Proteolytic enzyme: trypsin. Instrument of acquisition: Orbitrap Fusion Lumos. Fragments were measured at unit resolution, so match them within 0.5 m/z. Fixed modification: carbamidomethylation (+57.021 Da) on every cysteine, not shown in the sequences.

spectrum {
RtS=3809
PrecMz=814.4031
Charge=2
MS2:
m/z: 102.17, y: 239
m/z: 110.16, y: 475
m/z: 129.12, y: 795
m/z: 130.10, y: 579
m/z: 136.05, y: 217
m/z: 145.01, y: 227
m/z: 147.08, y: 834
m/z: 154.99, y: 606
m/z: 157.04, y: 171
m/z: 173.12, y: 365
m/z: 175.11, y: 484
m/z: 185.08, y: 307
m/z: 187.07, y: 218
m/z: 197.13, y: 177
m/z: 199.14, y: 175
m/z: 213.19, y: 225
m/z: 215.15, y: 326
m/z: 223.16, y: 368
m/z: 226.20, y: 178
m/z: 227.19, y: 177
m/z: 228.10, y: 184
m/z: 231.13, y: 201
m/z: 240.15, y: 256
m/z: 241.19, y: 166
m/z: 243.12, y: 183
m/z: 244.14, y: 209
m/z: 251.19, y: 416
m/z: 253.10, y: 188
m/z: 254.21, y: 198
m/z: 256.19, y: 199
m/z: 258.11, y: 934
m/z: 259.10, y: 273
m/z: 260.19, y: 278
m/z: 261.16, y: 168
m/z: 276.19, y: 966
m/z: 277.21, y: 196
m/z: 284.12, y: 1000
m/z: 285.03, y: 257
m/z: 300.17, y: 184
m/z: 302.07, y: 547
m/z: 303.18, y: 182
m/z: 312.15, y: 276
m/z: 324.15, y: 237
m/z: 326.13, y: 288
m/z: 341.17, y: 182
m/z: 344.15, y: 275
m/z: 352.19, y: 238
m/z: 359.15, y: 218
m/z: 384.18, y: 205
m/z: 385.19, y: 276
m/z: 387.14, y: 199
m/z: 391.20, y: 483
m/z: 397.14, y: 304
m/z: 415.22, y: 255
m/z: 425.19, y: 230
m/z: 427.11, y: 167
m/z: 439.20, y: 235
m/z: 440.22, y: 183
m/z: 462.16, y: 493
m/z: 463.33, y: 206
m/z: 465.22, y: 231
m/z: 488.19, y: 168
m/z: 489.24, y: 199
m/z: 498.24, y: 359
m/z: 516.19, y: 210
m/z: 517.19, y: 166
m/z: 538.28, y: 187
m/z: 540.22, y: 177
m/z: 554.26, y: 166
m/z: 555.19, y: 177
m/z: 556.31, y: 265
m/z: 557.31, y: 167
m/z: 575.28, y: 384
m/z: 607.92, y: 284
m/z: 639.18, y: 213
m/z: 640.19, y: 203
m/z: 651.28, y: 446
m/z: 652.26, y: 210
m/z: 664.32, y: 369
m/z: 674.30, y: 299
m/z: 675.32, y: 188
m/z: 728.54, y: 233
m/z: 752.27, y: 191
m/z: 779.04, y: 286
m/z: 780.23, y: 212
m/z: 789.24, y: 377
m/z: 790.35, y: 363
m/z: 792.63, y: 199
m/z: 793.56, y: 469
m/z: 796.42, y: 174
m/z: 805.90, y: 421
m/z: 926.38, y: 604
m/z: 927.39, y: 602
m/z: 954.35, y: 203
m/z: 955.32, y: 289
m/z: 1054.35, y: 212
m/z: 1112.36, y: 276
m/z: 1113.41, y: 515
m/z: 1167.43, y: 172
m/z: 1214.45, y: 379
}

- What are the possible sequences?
  ATELTWHDVLADEK (prob. 99%)

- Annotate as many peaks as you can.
  y(1) +K 147.08; y(2) +E 276.19; y(3) +D 391.20; y(4) +A 462.16; y(5) +L 575.28; y(6) +V 674.30; y(7) +D 789.24; y(8) +H 926.38; y(11) 2+ +LTW 664.32; y(12) 2+ +E 728.54; y(13) 2+ +T 779.04; b(2) +AT 173.12; b(3) +E 302.07; b(4) +L 415.22; b(5) +T 516.19; b(8) +WHD 954.35; y(1)-H2O 129.12; b(2)-H2O 154.99; b(3)-H2O 284.12; b(4)-H2O 397.14; b(5)-H2O 498.24; a(2) 145.01; a(5) 488.19; immonium H 110.16; y(4) M+1 463.33

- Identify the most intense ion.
  The m/z 284.12 peak is b(3)-H2O, meaning the first 3 residues (ATE), charge 1+ after loss of water.

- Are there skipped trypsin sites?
  No.

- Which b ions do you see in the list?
  b2, b3, b4, b5 and b8.

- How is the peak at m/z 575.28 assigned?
  The ion observed at m/z 575.28 is y(5). It represents the last 5 residues (LADEK), charge 1+.